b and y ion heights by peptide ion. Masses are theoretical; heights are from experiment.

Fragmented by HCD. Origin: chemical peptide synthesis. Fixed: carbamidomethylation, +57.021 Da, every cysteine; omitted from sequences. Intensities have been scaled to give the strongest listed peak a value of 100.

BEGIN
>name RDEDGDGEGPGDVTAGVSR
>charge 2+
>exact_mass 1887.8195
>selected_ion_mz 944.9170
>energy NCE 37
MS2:
175.119 [33] <y1>
262.151 [5] <y2>
272.135 [17] <b2>
401.178 [12] <b3>
418.241 [9] <y4>
489.278 [8] <y5>
516.205 [100] <b4>
590.326 [8] <y6>
600.724 [7] <b12^2>
688.253 [94] <b6>
689.394 [88] <y7>
745.275 [7] <b7>
874.317 [31] <b8>
931.339 [18] <b9>
958.495 [11] <y10>
1015.517 [47] <y11>
1144.559 [7] <y12>
1200.440 [53] <b12>
1201.581 [74] <y13>
1299.508 [5] <b13>
1373.629 [40] <y15>
1528.615 [9] <b16>
END

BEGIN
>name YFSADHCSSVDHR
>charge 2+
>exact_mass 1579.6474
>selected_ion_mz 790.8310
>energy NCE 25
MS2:
175.119 [10] <y1>
311.139 [7] <b2>
312.178 [100] <y2>
398.171 [3] <b3>
427.205 [4] <y3>
499.217 [9] <y8^2>
556.731 [3] <y9^2>
584.235 [7] <b5>
592.249 [7] <y10^2>
613.305 [3] <y5>
635.765 [28] <y11^2>
700.337 [7] <y6>
709.299 [9] <y12^2>
721.294 [6] <b6>
860.368 [11] <y7>
881.325 [5] <b7>
997.427 [15] <y8>
1112.454 [6] <y9>
1154.457 [4] <b10>
1183.491 [3] <y10>
1269.484 [61] <b11>
1406.543 [5] <b12>
END

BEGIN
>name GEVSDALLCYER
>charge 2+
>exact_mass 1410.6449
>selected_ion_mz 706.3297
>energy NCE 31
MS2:
175.119 [19] <y1>
187.071 [51] <b2>
286.140 [16] <b3>
304.162 [7] <y2>
373.172 [10] <b4>
467.225 [16] <y3>
488.199 [2] <b5>
559.236 [6] <b6>
627.255 [54] <y4>
672.320 [2] <b7>
740.340 [74] <y5>
853.424 [56] <y6>
924.461 [54] <y7>
1039.488 [51] <y8>
1108.498 [5] <b10>
1126.520 [100] <y9>
1225.588 [14] <y10>
END

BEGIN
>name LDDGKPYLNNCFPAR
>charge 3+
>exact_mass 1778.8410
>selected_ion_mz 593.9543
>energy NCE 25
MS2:
172.108 [4] <y3^2>
175.119 [8] <y1>
229.118 [57] <b2>
245.642 [3] <y4^2>
246.156 [3] <y2>
325.658 [6] <y5^2>
343.209 [64] <y3>
344.145 [10] <b3>
382.679 [7] <y6^2>
401.167 [2] <b4>
439.701 [6] <y7^2>
451.735 [2] <b8^2>
490.277 [52] <y4>
508.756 [4] <b9^2>
529.262 [7] <b5>
565.777 [10] <b10^2>
626.301 [22] <y10^2>
645.793 [7] <b11^2>
650.308 [33] <y5>
690.348 [5] <y11^2>
718.859 [29] <y12^2>
764.351 [28] <y6>
767.853 [26] <b13^2>
776.372 [100] <y13^2>
789.378 [14] <b7>
833.886 [93] <y14^2>
878.394 [18] <y7>
902.462 [14] <b8>
991.478 [4] <y8>
1016.505 [7] <b9>
1130.548 [4] <b10>
1251.594 [27] <y10>
END

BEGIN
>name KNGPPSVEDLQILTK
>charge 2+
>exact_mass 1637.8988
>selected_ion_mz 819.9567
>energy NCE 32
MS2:
147.113 [48] <y1>
243.145 [25] <b2>
248.160 [100] <y2>
300.167 [12] <b3>
361.245 [67] <y3>
397.219 [6] <b4>
405.211 [2] <b8^2>
462.725 [10] <b9^2>
474.329 [25] <y4>
519.267 [16] <b10^2>
581.304 [6] <b6>
583.296 [27] <b11^2>
602.387 [14] <y5>
621.851 [7] <y11^2>
639.838 [15] <b12^2>
670.377 [92] <y12^2>
680.373 [14] <b7>
696.380 [2] <b13^2>
698.888 [9] <y13^2>
715.471 [26] <y6>
746.904 [9] <b14^2>
755.909 [3] <y14^2>
809.415 [10] <b8>
830.498 [12] <y7>
924.442 [38] <b9>
1037.526 [28] <b10>
1058.609 [10] <y9>
1145.641 [11] <y10>
1165.585 [49] <b11>
1242.694 [48] <y11>
1278.669 [27] <b12>
1339.747 [24] <y12>
1391.753 [16] <b13>
1396.768 [36] <y13>
1492.801 [6] <b14>
1510.811 [15] <y14>
END

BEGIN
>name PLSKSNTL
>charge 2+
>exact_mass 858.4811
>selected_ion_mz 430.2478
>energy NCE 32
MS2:
132.102 [31] <y1>
211.144 [30] <b2>
233.150 [25] <y2>
298.176 [10] <b3>
364.701 [8] <b7^2>
426.271 [9] <b4>
434.225 [6] <y4>
513.303 [6] <b5>
562.320 [18] <y5>
627.346 [11] <b6>
649.352 [100] <y6>
728.394 [14] <b7>
762.436 [60] <y7>
END

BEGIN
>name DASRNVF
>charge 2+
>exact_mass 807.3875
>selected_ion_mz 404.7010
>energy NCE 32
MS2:
166.086 [73] <y1>
187.071 [25] <b2>
430.204 [30] <b4>
535.299 [12] <y4>
544.247 [99] <b5>
622.331 [100] <y5>
643.316 [21] <b6>
693.368 [8] <y6>
END

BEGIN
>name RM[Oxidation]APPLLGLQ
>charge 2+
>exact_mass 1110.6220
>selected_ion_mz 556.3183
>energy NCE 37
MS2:
147.076 [100] <y1>
260.160 [16] <y2>
285.147 [10] <b5^2>
304.144 [2] <b2>
317.182 [3] <y3>
341.689 [3] <b6^2>
375.181 [9] <b3>
398.231 [3] <b7^2>
426.742 [7] <b8^2>
430.266 [3] <y4>
472.234 [5] <b4>
682.370 [51] <b6>
737.456 [2] <y7>
795.455 [13] <b7>
852.476 [56] <b8>
965.560 [9] <b9>
END

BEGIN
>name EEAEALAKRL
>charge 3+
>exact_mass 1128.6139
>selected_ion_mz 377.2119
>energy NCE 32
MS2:
132.102 [2] <y1>
244.171 [8] <y4^2>
259.092 [1] <b2>
288.203 [10] <y2>
300.713 [19] <y5^2>
330.130 [2] <b3>
336.232 [33] <y6^2>
400.753 [12] <y7^2>
416.298 [28] <y3>
436.272 [17] <y8^2>
487.335 [100] <y4>
500.793 [1] <y9^2>
600.419 [40] <y5>
671.456 [46] <y6>
800.499 [6] <y7>
END

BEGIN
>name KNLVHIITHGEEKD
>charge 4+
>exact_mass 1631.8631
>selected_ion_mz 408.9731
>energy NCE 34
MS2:
134.045 [100] <y1>
198.124 [7] <b5^3>
243.145 [10] <b2>
262.140 [47] <y2>
296.682 [27] <b5^2>
352.882 [3] <b9^3>
353.224 [10] <b6^2>
356.229 [17] <b3>
357.656 [37] <y6^2>
391.182 [23] <y3>
393.532 [40] <y10^3>
408.180 [47] <y7^2>
409.766 [3] <b7^2>
414.903 [3] <b11^3>
426.554 [10] <y11^3>
455.298 [20] <b4>
464.249 [20] <y12^3>
464.722 [27] <y8^2>
502.263 [7] <y13^3>
520.225 [7] <y4>
521.264 [20] <y9^2>
557.330 [7] <b10^2>
577.246 [43] <y5>
589.794 [33] <y10^2>
592.357 [27] <b5>
639.328 [17] <y11^2>
714.305 [17] <y6>
815.353 [20] <y7>
928.437 [13] <y8>
1041.521 [7] <y9>
END

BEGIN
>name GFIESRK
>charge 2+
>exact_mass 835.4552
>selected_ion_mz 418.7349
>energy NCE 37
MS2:
147.113 [9] <y1>
205.097 [22] <b2>
303.214 [3] <y2>
316.690 [8] <y5^2>
318.181 [2] <b3>
390.246 [60] <y3>
519.289 [100] <y4>
632.373 [68] <y5>
END